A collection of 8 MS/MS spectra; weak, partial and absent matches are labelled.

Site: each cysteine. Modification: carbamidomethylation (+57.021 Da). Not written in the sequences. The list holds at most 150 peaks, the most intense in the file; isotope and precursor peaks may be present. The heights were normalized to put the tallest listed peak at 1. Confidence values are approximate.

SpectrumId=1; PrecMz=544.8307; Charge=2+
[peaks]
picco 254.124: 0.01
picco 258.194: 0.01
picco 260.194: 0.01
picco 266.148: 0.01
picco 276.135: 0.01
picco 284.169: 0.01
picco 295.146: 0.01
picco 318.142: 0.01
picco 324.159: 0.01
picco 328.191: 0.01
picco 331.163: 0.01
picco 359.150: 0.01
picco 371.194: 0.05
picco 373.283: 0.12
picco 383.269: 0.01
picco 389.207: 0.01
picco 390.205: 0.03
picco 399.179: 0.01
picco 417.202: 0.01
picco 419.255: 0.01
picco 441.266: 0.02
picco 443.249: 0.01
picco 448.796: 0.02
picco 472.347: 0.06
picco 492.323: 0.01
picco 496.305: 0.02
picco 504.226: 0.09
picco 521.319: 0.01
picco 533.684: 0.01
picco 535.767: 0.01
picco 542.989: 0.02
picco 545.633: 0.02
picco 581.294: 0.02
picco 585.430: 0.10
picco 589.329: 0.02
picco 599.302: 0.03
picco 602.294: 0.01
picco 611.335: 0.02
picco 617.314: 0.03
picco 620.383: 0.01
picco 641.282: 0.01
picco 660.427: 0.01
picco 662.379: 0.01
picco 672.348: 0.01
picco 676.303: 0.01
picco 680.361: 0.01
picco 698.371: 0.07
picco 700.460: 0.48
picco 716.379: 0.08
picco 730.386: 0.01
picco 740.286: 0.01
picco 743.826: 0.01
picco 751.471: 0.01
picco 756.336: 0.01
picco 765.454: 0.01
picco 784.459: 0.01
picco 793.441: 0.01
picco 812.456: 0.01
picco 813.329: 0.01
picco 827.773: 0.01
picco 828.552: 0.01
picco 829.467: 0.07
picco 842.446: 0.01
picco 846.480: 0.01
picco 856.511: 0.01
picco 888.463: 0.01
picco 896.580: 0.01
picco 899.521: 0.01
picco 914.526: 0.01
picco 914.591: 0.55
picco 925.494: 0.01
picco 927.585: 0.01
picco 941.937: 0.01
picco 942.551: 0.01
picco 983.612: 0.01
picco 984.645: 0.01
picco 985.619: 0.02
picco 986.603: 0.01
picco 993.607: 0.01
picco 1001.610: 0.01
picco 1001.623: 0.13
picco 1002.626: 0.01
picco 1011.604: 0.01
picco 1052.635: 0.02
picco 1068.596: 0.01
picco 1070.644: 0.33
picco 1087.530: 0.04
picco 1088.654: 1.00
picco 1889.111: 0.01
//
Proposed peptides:
#1 SSK(hib)DIVLLK | fairly confident
Backbone bonds with an ion: 8 of 8 | Organism: Mus musculus | Precursor neutral mass: 1087.647 Da
Peak assignments: prec = 1088.65, y7 = 914.59, y6 = 700.46, y8 = 1001.62, y3 = 373.28, y5 = 585.43, b4 = 504.23, b6 = 716.38, b6-H2O = 698.37, b7 = 829.47, y4 = 472.35, b3-H2O = 371.19, b5 = 617.31, b5-H2O = 599.30, y7-H2O 2+ = 448.80, y7-H2O = 896.58, internal K(hib)DI = 443.25, b3 = 389.21, b8 = 942.55, y2 = 260.19, y8 iso1 = 1002.63, b7-NH3 = 812.46, y8-H2O = 983.61

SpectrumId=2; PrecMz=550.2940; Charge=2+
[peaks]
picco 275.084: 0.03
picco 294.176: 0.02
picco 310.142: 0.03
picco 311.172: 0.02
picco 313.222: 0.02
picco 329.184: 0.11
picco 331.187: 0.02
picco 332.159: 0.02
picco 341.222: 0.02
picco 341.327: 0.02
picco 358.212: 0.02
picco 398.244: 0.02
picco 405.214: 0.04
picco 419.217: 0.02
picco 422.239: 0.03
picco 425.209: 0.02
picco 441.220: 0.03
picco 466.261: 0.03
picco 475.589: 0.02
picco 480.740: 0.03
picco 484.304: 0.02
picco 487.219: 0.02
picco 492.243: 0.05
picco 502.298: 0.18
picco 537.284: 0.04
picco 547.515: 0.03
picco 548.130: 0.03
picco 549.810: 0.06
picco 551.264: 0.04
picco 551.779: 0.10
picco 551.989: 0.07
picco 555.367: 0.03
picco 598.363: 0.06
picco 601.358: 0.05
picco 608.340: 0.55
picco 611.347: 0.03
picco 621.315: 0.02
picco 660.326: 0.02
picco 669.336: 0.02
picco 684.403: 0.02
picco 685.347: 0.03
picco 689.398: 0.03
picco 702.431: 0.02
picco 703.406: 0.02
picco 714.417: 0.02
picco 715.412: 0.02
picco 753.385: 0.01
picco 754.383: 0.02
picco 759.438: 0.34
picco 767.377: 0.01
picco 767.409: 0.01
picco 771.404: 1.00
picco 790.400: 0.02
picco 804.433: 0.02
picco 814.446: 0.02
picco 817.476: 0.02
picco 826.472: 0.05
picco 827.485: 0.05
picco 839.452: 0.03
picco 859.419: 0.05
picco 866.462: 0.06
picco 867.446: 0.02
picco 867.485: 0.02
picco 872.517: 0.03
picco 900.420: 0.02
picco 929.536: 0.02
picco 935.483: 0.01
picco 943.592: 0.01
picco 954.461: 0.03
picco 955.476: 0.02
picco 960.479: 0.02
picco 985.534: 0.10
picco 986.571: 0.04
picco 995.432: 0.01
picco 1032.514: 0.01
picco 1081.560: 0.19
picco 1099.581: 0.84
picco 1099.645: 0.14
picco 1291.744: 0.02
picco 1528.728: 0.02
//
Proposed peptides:
#1 GGK(hib)YSVQFK | fairly confident
Backbone bonds with an ion: 4 of 8 | Organism: Mus musculus | Precursor neutral mass: 1098.573 Da
Peak assignments: y6 = 771.40, prec = 1099.58, y5 = 608.34, b3 = 329.18, y7 = 985.53, b4 = 492.24, y3-NH3 = 405.21, y3 = 422.24, b3-H2O = 311.17, y6-NH3 = 754.38, y6-H2O = 753.39

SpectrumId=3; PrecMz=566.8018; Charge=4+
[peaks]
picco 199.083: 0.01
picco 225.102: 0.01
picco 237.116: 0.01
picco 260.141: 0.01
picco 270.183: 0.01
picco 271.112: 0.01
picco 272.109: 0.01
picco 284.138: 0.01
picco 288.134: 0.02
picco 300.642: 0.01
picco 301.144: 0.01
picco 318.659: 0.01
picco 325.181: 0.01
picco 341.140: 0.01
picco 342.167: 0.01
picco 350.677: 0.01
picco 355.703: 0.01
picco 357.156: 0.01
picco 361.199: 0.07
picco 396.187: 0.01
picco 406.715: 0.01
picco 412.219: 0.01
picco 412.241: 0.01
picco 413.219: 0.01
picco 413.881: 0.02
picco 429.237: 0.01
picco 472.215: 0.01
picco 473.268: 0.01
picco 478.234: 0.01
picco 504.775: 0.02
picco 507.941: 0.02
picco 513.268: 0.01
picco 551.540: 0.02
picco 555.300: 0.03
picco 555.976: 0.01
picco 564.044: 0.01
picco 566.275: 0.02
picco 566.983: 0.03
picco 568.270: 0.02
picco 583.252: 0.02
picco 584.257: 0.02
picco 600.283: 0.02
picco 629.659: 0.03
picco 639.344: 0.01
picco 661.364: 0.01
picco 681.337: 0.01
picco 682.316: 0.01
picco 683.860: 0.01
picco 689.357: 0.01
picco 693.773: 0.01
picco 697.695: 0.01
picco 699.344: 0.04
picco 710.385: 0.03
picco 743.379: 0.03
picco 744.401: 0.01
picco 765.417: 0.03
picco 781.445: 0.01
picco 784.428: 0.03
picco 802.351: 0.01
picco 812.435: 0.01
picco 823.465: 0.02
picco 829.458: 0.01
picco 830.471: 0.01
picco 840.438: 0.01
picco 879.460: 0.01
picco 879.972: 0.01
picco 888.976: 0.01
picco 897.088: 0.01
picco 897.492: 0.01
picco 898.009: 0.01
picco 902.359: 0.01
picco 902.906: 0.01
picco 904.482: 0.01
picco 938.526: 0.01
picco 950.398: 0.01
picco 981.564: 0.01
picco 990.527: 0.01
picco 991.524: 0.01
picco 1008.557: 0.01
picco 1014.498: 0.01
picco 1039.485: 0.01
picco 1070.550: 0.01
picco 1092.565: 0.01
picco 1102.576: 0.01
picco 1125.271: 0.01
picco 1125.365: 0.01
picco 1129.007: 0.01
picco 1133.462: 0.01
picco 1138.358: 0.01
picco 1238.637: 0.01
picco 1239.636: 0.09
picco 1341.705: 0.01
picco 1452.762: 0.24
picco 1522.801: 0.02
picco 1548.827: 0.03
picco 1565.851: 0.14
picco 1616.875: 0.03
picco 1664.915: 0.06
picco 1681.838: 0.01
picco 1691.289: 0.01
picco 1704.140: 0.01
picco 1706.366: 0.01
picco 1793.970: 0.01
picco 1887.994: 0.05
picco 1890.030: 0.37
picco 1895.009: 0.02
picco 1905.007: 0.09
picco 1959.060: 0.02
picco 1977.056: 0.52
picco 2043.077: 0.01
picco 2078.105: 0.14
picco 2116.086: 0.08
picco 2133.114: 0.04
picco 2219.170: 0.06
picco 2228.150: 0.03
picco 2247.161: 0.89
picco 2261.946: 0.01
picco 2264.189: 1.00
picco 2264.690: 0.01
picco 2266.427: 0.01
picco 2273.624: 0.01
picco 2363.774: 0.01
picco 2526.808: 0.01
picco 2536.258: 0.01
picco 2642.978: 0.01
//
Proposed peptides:
#1 WTSPQVIK(hib)ETHKPLGDWR | fairly confident
Backbone bonds with an ion: 12 of 17 | Organism: Mus musculus | Precursor neutral mass: 2263.178 Da
Peak assignments: prec = 2264.19, y16 = 1977.06, y15 = 1890.03, y11 = 1452.76, y17 = 2078.11, y12 = 1565.85, b10-NH3 = 1239.64, y2 = 361.20, y13 = 1664.92, b6 = 699.34, y6 = 743.38, y9 2+ = 555.30, y12-NH3 = 1548.83, b2 = 288.13, y16-H2O = 1959.06, b5 = 600.28, y8 2+ = 504.78, b5-NH3 = 583.25, b12 3+ = 507.94, y9-NH3 = 1092.57, b6-NH3 = 682.32, b6-H2O = 681.34, b7 = 812.44, b3-H2O = 357.16, internal PQVIK(hib)E = 781.45, b4 = 472.22, internal SPQV = 412.22, a2 = 260.14, y8-NH3 = 991.52, y8-H2O = 990.53, y10 = 1238.64

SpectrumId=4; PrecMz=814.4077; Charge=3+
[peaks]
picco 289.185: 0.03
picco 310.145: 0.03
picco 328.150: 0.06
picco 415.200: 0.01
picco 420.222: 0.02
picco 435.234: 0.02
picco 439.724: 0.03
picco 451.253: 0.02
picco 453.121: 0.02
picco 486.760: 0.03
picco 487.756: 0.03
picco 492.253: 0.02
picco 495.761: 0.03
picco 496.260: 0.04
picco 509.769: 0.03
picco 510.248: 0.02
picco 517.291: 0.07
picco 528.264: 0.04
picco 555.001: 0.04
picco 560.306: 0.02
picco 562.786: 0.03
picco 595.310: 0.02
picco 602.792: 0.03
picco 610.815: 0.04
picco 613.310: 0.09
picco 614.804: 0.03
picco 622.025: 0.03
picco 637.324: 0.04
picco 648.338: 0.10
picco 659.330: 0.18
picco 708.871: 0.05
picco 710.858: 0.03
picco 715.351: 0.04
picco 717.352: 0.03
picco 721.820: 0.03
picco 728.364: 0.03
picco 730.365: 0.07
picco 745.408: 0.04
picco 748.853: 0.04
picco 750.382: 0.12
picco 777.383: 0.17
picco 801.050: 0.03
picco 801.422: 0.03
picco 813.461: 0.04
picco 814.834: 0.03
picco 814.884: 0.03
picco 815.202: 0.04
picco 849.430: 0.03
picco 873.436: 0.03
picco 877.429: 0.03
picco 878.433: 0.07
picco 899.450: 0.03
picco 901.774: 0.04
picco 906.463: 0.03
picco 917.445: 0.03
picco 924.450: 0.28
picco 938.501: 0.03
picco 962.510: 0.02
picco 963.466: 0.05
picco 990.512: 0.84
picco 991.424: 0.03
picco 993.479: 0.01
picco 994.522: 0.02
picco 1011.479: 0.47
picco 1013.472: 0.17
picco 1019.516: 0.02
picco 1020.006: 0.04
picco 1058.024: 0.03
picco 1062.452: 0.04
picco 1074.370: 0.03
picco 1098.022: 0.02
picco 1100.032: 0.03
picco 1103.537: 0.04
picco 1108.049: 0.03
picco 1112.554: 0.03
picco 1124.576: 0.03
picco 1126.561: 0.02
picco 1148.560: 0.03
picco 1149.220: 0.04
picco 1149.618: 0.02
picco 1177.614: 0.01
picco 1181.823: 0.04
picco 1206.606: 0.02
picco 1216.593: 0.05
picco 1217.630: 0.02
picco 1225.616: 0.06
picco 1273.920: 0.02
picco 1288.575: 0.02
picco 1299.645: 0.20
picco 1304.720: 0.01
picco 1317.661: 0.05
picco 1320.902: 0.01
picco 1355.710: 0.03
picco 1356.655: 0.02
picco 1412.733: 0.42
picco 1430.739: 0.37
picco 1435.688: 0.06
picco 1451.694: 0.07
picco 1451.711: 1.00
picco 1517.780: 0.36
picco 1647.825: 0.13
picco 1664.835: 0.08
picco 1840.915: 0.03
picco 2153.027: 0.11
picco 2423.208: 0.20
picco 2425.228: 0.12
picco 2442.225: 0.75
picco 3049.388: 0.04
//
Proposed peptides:
#1 FKK(hib)EEEIPETISFEMLDAAK | tentative
#2 FK(hib)KEEEIPETISFEMLDAAK | doubtful
Precursor neutral mass: 2440.201 Da
Peak assignments, assuming the first: y13 = 1451.71, b7 = 990.51, y9 = 1011.48, b11-H2O = 1412.73, b11 = 1430.74, b12 = 1517.78, y8 = 924.45, b10-H2O = 1299.65, b10 2+ = 659.33, y7 = 777.38, b13-NH3 = 1647.83, b12-H2O 2+ = 750.38, b17 = 2153.03, y6 = 648.34, y11 2+ = 613.31, b13 = 1664.84, y5 = 517.29, b5-H2O = 730.37, y11 = 1225.62, internal PET = 328.15, b9 = 1216.59, b10 = 1317.66, b18-H2O 2+ = 1103.54, internal PETIS = 528.26, y13-H2O 2+ = 717.35, a6 = 849.43, b18 2+ = 1112.55, y3 = 289.19, b7-H2O 2+ = 486.76, y10 = 1124.58, b6 = 877.43, b7 2+ = 495.76, y10 2+ = 562.79, b16 2+ = 1019.52, y9-H2O = 993.48

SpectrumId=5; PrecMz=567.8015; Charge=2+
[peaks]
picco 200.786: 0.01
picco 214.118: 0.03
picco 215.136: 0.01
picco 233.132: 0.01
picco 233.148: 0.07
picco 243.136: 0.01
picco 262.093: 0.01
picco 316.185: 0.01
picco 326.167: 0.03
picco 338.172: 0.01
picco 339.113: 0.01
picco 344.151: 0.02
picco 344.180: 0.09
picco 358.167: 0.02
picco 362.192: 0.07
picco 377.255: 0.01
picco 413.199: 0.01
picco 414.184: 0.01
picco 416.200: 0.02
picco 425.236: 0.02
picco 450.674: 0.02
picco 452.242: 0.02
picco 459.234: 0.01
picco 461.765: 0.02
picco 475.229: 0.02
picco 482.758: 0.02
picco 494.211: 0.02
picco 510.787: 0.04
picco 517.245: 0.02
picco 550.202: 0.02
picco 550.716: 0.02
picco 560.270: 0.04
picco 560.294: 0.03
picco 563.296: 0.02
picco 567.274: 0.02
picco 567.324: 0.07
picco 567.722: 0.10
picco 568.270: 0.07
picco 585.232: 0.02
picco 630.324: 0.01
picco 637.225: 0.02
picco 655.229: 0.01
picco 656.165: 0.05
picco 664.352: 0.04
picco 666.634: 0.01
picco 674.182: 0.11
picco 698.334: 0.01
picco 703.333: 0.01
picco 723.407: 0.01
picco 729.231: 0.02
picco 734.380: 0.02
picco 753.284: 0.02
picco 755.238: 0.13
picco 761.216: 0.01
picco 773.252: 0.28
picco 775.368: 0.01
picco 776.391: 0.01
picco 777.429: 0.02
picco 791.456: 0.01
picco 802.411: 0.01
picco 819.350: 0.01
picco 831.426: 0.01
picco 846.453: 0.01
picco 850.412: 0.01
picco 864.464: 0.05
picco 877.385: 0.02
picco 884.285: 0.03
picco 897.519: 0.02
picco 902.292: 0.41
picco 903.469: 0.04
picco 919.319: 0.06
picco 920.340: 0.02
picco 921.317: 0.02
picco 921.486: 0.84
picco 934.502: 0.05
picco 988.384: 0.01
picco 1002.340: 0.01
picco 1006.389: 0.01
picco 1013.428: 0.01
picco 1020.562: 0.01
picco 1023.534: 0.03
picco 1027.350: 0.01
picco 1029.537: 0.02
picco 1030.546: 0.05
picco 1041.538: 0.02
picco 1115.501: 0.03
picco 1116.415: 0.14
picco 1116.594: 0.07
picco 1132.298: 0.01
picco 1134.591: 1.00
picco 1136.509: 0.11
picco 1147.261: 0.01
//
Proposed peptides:
#1 NVGSLDKTSK(hib) | leaning
#2 NVGSLDK(hib)TSK | doubtful
Organism: Mus musculus | Precursor neutral mass: 1133.588 Da
Peak assignments, assuming the first: prec = 1134.59, y8 = 921.49, y1 = 233.15, y7 = 864.46, y8-H2O = 903.47, y9 2+ = 510.79, y5 = 664.35, b2 = 214.12, y6 = 777.43, y8-H2O 2+ = 452.24, b4 = 358.17, y9 = 1020.56, y7-H2O = 846.45

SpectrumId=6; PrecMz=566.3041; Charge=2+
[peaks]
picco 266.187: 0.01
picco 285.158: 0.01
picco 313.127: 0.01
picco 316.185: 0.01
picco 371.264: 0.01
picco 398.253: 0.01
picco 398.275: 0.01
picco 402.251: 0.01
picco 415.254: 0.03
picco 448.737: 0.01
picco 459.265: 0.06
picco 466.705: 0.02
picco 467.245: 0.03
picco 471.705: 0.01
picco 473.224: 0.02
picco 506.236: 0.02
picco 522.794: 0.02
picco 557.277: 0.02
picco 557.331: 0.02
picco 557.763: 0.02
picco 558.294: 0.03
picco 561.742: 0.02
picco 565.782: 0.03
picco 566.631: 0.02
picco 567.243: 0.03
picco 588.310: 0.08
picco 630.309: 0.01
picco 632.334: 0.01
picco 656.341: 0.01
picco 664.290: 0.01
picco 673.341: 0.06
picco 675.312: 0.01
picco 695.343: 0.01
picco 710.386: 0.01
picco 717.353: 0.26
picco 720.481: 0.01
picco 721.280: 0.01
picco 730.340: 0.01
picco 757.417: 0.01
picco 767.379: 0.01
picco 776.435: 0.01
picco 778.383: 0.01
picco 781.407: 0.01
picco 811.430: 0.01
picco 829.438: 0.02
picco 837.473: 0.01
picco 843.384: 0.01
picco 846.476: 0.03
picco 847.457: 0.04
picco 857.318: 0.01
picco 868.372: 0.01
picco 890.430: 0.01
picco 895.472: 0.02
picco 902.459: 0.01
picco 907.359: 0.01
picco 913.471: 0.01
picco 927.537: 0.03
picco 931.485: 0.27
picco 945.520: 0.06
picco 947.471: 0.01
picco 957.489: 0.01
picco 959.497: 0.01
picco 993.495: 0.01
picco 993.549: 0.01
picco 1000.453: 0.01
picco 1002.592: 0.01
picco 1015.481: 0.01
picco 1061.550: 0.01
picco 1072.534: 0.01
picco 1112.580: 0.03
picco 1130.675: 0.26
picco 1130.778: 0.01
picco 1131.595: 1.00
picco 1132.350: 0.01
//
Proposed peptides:
#1 SLK(hib)EEGVQR | fairly confident
Backbone bonds with an ion: 7 of 8 | Organism: Mus musculus | Precursor neutral mass: 1130.594 Da
Peak assignments: prec = 1131.60, y7 = 931.49, y6 = 717.35, y5 = 588.31, b5 = 673.34, y4 = 459.27, b3 = 415.25, internal K(hib)EE = 473.22, b7 = 829.44, b8 = 957.49, y7-H2O = 913.47, internal GVQ = 285.16, y3 = 402.25

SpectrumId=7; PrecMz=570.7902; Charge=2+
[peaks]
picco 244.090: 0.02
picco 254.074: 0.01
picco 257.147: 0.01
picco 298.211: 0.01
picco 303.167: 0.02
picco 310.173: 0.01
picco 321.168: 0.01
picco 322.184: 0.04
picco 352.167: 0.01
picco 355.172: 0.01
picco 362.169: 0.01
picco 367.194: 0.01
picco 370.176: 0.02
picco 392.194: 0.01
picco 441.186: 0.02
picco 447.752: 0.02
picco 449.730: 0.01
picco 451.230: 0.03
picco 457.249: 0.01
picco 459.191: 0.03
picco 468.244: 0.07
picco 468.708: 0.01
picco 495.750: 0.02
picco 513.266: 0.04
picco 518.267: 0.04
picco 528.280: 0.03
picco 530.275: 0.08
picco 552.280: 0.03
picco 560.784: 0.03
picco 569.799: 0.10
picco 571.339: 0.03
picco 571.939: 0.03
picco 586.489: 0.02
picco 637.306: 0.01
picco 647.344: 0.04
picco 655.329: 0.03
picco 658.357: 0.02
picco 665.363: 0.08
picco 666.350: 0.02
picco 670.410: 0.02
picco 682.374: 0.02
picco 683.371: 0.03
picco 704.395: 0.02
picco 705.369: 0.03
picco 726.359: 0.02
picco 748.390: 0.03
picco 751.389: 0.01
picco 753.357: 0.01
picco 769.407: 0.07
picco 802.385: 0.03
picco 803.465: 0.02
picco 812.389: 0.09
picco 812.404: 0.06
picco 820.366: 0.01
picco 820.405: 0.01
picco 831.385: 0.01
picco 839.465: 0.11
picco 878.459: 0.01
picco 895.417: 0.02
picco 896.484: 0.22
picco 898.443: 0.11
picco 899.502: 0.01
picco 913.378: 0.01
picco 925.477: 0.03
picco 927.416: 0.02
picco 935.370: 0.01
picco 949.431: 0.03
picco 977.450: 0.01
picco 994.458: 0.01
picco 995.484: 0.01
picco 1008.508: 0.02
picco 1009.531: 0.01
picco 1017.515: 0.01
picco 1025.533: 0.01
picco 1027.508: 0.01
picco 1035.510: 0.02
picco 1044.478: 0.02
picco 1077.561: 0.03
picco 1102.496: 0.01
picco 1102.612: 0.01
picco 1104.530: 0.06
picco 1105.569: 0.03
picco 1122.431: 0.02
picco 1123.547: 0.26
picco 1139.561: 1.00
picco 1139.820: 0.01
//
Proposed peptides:
#1 ELESK(hib)FSSK | tentative
Precursor neutral mass: 1139.566 Da
Peak assignments: y7 = 898.44, y4 = 468.24, y6 = 769.41, b6-H2O = 802.39, b5-H2O = 655.33, y3-H2O = 303.17, y5 = 682.37, b8-NH3 = 977.45, y7 2+ = 449.73, y6-H2O = 751.39, b8 = 994.46, b6 = 820.41

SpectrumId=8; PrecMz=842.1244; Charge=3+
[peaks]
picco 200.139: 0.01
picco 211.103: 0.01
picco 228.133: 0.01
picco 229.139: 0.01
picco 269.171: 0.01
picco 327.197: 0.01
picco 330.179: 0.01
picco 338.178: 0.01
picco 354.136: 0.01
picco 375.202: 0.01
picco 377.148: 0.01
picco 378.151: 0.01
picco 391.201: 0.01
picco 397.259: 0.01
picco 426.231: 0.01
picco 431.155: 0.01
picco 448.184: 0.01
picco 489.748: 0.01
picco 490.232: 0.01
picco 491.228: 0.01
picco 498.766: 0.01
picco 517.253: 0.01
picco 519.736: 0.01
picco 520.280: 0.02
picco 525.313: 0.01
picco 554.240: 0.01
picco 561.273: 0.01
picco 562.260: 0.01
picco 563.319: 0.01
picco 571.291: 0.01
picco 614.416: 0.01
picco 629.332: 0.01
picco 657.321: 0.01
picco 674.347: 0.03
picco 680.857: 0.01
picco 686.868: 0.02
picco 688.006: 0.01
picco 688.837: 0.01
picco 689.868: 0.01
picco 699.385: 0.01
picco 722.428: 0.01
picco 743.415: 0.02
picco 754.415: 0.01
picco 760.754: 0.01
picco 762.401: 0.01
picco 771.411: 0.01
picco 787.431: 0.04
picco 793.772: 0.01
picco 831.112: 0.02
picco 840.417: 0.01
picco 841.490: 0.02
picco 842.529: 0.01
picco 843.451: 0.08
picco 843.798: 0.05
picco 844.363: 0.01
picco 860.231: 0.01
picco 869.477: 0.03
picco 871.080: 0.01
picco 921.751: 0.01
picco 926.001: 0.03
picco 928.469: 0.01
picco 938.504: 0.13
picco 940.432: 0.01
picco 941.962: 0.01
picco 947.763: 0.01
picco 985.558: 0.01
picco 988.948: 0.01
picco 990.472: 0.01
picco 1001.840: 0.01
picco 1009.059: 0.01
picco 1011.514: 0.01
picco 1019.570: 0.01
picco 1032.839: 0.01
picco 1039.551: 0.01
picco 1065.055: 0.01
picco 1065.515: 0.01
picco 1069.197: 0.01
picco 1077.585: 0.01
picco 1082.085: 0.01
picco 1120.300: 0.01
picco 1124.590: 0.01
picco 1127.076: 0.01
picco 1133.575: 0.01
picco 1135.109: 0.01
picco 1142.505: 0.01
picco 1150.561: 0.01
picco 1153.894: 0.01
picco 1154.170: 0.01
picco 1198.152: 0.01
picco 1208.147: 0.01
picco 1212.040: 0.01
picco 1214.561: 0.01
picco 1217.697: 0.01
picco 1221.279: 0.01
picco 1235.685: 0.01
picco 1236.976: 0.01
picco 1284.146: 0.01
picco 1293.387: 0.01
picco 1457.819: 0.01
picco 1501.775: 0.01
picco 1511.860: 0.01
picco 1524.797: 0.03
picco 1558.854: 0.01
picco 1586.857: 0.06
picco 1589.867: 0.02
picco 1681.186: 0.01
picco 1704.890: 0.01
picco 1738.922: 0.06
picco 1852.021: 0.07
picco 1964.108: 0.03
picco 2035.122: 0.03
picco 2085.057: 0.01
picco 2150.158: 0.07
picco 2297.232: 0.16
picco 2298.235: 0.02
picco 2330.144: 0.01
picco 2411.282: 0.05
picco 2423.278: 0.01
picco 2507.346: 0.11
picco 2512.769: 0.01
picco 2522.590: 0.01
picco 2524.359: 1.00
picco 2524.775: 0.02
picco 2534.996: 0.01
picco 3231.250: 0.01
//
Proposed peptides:
#1 INFDALLK(hib)FSHITPSTQQHLK | leaning
Precursor neutral mass: 2523.351 Da
Peak assignments: prec = 2524.36, y19 = 2297.23, y8 = 938.50, y18 = 2150.16, b13 = 1586.86, y20 = 2411.28, b7 = 787.43, y15 2+ = 926.00, b6 = 674.35, y14 2+ = 869.48, y17 = 2035.12, y16 = 1964.11, b11 2+ = 686.87, y19 iso1 = 2298.24, y9 2+ = 520.28, b12 2+ = 743.42, a13 = 1558.85, b6-NH3 = 657.32, b5 = 561.27, y6 = 754.42, y3 = 397.26, y9 = 1039.55, y13 2+ = 762.40, y5 2+ = 327.20, b3 = 375.20, b2 = 228.13, a2 = 200.14, y4 = 525.31, b4 = 490.23, b19-NH3 2+ = 1124.59, y17-H2O 2+ = 1009.06, internal NFDA = 448.18, b10 = 1235.69, internal NFD = 377.15

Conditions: The origin of the sample is Mus musculus. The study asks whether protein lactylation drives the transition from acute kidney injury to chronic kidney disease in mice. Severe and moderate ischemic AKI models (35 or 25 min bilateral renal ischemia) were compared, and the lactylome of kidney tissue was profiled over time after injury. Protease for the digest: trypsin. Acquired on timsTOF Pro. Multiply charged fragments may be listed at their singly charged m/z, since the data were charge-deconvoluted.